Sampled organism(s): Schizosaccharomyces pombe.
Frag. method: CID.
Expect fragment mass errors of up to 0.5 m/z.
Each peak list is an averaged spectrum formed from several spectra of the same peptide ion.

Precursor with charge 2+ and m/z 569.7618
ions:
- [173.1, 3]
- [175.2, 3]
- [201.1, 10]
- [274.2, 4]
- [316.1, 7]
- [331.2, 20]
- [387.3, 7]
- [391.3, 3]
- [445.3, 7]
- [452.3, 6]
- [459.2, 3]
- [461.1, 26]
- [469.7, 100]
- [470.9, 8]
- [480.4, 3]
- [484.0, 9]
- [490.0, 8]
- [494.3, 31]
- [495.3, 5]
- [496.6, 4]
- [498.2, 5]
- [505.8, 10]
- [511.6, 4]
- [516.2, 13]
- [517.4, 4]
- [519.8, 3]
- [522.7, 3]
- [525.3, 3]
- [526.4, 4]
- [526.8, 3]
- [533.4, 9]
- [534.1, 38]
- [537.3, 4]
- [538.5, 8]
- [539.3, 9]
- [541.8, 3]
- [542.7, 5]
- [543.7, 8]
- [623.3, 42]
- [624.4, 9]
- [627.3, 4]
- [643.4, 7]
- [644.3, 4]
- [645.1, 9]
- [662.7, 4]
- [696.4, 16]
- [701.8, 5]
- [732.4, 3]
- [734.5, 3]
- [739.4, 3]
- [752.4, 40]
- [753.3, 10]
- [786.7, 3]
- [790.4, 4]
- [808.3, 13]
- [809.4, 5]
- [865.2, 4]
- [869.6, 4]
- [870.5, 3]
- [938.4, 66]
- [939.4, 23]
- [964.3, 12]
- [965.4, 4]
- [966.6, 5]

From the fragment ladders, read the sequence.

Precursor m/z = 569.7618, charge = 2+, neutral mass = 1137.509 Da.

y ions, from the C-terminus, starting at water plus a proton (19.018):
y1 175.2: +156.2 = R
y2 274.2: +99.0 = V
y3 331.2: +57.0 = G
y4 494.3: +163.1 = Y
y5 623.3: +129.0 = E
y6 752.4: +129.1 = E
y7 938.4: +186.0 = W
Subtract the last y ion from the whole peptide (MH+): 200.1 = maybe A + E, or C + P, or L/I + S, or T + V; order not shown

b-ion ladder, read starting at the N-terminus, from a single proton (1.007):
b2 201.1: +200.1 = maybe A + E, or C + P, or L/I + S, or T + V; order not shown
b3 387.3: +186.2 = W
b4 516.2: +128.9 = E
b5 645.1: +128.9 = E
b6 808.3: +163.2 = Y
b ion 964.3: +156.0 = maybe R, or G + V; order not shown
Interval from the last b ion to the full peptide (MH+ less H2O): 156.2 = R

What the steps support is [gap 200.1]WEEYGVR; they leave the rest open.

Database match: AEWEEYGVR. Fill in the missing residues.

- AE: calculated 200.080, observed 200.1
Calculated mass 1137.509 Da; observed 1137.509 Da.

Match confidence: secure
Labelled peaks: 175.2: y1 | 274.2: y2 | 331.2: y3 | 494.3: y4 | 623.3: y5 | 752.4: y6 | 938.4: y7 | 469.7: y7 2+ | 534.1: y8 2+ | 201.1: b2 | 387.3: b3 | 516.2: b4 | 645.1: b5 | 808.3: b6 | 964.3: b8 | 498.2: b4-H2O | 627.3: b5-H2O | 173.1: a2 | 495.3: y4 13C | 624.4: y5 13C | 753.3: y6 13C | 809.4: b6 13C | 939.4: y7 13C | 965.4: b8 13C